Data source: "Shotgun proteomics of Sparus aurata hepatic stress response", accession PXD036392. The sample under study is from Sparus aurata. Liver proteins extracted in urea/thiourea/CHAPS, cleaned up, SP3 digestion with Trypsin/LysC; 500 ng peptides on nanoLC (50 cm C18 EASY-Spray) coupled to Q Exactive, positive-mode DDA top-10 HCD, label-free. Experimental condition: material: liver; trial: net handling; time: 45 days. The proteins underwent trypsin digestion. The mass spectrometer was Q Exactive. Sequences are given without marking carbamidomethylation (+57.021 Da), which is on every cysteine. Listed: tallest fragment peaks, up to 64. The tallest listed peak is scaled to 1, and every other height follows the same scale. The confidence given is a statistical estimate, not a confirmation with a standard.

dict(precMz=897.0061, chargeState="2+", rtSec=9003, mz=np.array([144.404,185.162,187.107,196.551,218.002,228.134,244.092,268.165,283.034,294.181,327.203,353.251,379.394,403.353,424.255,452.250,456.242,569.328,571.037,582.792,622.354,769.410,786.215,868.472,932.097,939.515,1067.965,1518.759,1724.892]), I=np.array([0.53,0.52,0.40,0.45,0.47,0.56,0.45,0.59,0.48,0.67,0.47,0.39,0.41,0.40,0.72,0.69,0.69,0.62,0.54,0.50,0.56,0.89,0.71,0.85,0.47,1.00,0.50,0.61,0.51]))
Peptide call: GGLVEIEAVAVLGPLTSAP
Conf.: fairly high, 90%
Theoretical neutral mass: 1791.9982 Da
Precursor error: -0.3 ppm
Matched intensity: 36%
Neutral mass: 1791.998 Da
Residues the ladder does not order: G1-L3, E7-A8, V11-S17, A18-P19
Annotation: 187.107 is y(2) | 228.134 is b(3) | 268.165 is int(LGP) | 327.203 is b(4) | 456.242 is b(5) | 569.328 is b(6) | 769.410 is b(8) | 868.472 is b(9) | 939.515 is b(10)